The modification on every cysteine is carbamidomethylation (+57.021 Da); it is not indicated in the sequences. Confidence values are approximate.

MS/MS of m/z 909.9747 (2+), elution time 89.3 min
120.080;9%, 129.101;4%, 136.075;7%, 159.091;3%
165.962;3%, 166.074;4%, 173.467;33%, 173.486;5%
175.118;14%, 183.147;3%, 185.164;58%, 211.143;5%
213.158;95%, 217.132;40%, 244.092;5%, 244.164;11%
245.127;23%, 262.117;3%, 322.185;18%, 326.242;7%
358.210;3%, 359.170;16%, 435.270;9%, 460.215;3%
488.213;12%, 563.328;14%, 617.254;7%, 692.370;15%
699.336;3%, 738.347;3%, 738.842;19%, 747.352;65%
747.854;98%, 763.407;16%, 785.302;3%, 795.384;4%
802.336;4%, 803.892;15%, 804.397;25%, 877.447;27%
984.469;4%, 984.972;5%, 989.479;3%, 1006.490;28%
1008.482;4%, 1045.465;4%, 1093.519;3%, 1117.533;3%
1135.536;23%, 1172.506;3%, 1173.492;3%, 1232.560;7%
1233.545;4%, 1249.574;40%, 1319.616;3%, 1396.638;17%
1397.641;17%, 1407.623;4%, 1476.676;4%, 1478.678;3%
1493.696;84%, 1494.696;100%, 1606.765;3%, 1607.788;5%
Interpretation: LVIPFNEENAEQIFR (high)
PTMs: none
Molecular formula: C83H127N21O25
Monoisotopic mass: 1817.9312 Da
Backbone bonds with an ion: 13 of 14
Residues whose order the peaks leave open: L1-V2
Matched peaks:
* 120.080 = imm. F
* 175.118 = y1
* 183.147 = internal IP-CO
* 185.164 = a2
* 211.143 = internal IP
* 213.158 = b2
* 217.132 = internal PF-CO
* 244.092 = internal NE
* 245.127 = internal PF
* 262.117 = internal FN
* 322.185 = y2
* 326.242 = b3
* 358.210 = internal IPF
* 359.170 = internal PFN
* 435.270 = y3
* 488.213 = internal PFNE
* 563.328 = y4
* 617.254 = internal PFNEE
* 692.370 = y5
* 738.347 = y12-H2O^2
* 738.842 = y12-NH3^2
* 747.352 = y12^2
* 747.854 = y12^2 isotope
* 763.407 = y6
* 795.384 = y13-NH3^2
* 803.892 = y13^2
* 804.397 = y13^2 isotope
* 877.447 = y7
* 1006.490 = y8
* 1135.536 = y9
* 1249.574 = y10
* 1396.638 = y11
* 1397.641 = y11 isotope
* 1476.676 = y12-NH3
* 1493.696 = y12
* 1494.696 = y12 isotope
* 1606.765 = y13

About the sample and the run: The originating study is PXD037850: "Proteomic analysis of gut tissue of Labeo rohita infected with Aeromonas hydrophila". Species of origin: Labeo rohita. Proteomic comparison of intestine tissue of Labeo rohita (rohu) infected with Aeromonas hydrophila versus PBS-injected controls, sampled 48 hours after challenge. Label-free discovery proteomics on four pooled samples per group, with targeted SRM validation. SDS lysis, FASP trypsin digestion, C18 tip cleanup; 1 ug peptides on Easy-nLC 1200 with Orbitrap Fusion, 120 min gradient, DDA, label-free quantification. Sample details: material: intestine tissue; treatment: vehicle (PBS injection); time: 48 hours post infection. Digestion of the proteins employed trypsin. Instrument: Orbitrap Fusion (fragmentation by HCD).